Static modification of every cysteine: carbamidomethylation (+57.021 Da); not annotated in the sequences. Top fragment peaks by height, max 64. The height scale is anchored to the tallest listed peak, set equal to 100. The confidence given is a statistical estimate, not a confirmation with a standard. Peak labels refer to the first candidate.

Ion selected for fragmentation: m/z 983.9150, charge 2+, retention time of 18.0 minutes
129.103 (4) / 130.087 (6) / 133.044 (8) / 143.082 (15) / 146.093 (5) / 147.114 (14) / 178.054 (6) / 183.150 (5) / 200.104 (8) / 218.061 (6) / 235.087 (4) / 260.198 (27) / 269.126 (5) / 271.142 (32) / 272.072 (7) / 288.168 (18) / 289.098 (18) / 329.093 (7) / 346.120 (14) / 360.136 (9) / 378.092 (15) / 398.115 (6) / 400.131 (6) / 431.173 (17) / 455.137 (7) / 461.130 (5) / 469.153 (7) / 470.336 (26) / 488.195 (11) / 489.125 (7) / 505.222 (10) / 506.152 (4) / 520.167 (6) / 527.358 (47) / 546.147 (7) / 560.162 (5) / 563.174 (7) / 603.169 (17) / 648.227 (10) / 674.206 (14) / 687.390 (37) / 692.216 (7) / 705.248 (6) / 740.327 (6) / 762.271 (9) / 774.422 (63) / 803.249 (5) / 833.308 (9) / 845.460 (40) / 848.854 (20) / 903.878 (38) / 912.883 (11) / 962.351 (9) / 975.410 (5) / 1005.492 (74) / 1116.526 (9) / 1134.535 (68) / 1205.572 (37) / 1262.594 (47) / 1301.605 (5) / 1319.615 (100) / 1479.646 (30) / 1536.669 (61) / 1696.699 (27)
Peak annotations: {"y1-H2O": 129.10, "y1-NH3": 130.09, "Imm-C(cam)": 133.04, "b2": 143.08, "y1": 147.11, "int(AQ)": 200.10, "int(CG)": 218.06, "y2": 260.20, "b3": 271.14, "int(QC)": 289.10, "int(QCG)": 346.12, "int(AQC)": 360.14, "int(CGC)": 378.09, "b4": 431.17, "y4": 470.34, "b5": 488.20, "int(QCGC)": 506.15, "y5": 527.36, "b6": 648.23, "y6": 687.39, "b7": 705.25, "y14++": 740.33, "b8": 762.27, "y7": 774.42, "b9": 833.31, "y8": 845.46, "y16++": 848.85, "y17-H2O++": 903.88, "y17++": 912.88, "b10": 962.35, "precursor-NH3++": 975.41, "y9": 1005.49, "y10-H2O": 1116.53, "y10": 1134.54, "y11": 1205.57, "y12": 1262.59, "y13-H2O": 1301.61, "y13": 1319.62, "y14": 1479.65, "y15": 1536.67, "y16": 1696.70}
Proposed peptide: AAQCGCGGAECASCGPILK
How sure: confident, 99%
PTMs: only the fixed ones | Molecular formula: C76H127N25O28S4 | Calculated monoisotopic mass: 1965.8165 Da | Precursor mass error: -0.5 ppm | Cleavages seen: 16 of 18 | Observed mass: 1965.815 Da | Order not shown by the fragments: P16-I17

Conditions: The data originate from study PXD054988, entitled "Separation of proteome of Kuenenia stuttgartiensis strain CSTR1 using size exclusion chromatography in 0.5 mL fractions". Species: Candidatus Kuenenia stuttgartensis. Sample details: run type: fraction series; strain: CSTR1; material: cell extract; extract: size exclusion fraction F18 (0.5 mL); fraction: F18. Protein digestion was performed with trypsin. The instrument in this experiment was Orbitrap Fusion; ions were fragmented by HCD.